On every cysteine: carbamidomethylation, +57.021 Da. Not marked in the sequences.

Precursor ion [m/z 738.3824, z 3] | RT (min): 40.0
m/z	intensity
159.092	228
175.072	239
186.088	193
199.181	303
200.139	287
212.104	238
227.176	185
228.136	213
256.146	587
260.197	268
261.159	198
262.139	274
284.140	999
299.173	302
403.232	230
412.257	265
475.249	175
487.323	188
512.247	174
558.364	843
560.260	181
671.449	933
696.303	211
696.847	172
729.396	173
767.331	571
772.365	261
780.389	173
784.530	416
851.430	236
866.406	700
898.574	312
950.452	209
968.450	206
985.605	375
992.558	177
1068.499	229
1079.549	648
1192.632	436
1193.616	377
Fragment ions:
mz,ion
260.197,y2
487.323,y4
558.364,y5
671.449,y6
784.530,y7
898.574,y8
985.605,y9
696.303,b6
767.331,b7
866.406,b8
1068.499,b10
968.450,b18-H2O²⁺
175.072,a2
186.088,int(AN)
199.181,int(LL-CO)
200.139,int(NL-CO)
227.176,int(LL)
228.136,int(NL)
299.173,int(LAN)
412.257,int(NLLA)
Candidate sequences:
1. DSLENHAVTTCSNLLANLLK - confident, 99%
Modified residues: only the fixed ones; Monoisotopic mass: 2212.1158 Da; Mass error: +4.3 ppm; Matched intensity: 54%; Backbone bonds with an ion: 11 of 19; Residues the ladder does not order: D1-H6, N17-L18, L19-K20

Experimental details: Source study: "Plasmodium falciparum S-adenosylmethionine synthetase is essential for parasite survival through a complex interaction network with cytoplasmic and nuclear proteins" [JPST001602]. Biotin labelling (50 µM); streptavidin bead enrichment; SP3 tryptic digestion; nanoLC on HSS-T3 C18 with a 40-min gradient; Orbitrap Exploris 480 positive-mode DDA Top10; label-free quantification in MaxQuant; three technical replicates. Conditions of this sample: organism: Plasmodium falciparum; strain: NF54; extract: streptavidin pull-down of biotinylated proteins; method: nanoLC-MS/MS Orbitrap Exploris 480 DDA positive mode. Enzymatic digestion was performed using trypsin. Fragmentation: HCD.